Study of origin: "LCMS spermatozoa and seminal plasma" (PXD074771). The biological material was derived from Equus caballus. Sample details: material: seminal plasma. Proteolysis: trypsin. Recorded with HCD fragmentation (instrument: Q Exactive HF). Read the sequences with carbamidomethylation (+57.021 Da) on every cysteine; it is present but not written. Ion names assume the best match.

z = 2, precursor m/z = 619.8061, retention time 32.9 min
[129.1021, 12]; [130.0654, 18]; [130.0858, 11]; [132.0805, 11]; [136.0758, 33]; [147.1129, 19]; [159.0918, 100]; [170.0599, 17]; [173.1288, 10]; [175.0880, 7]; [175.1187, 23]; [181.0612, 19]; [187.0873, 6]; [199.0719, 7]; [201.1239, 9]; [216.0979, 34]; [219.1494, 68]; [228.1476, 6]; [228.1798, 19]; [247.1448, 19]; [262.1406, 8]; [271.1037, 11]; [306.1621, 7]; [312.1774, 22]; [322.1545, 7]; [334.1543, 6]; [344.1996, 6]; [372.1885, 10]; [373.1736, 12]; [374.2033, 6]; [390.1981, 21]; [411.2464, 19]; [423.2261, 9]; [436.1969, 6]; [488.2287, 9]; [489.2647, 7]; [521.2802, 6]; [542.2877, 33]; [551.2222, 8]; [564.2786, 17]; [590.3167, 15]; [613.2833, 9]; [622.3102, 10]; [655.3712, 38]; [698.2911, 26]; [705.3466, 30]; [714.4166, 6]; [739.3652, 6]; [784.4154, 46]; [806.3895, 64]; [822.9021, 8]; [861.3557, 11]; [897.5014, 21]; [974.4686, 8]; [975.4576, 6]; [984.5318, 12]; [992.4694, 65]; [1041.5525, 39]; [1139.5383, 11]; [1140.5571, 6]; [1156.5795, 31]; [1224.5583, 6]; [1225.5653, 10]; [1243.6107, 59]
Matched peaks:
129.1021 y1-H2O
130.0858 y1-NH3
147.1129 y1
159.0918 Imm-W
219.1494 a2
247.1448 b2
262.1406 y2
372.1885 y3-H2O
373.1736 y3-NH3
390.1981 y3
488.2287 y8-NH3 2+
489.2647 y4
590.3167 y5
705.3466 y6
806.3895 y7
974.4686 y8-H2O
992.4694 y8
1139.5383 y9
Best match: VFWTDTVQDK
Certainty: very high
Lower-ranked matches: -
Modified residues: none | Calculated monoisotopic mass: 1237.5979 Da | Mass error: -0.2 ppm | Bonds covered: 9 of 9 | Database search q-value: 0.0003 | Protein's organism: Equus caballus | Neutral mass: 1237.598 Da
Probable second peptide in the scan: SQGGSSLSDGSLELMVHR (3+, m/z 620.64): y1 175.1187, b2 216.0979, y2 312.1774, y3 411.2464, y4 542.2877, y5 655.3712, y6 784.4154, y7 897.5014, y8 984.5318, y9 1041.5525, y10 1156.5795, y11 1243.6107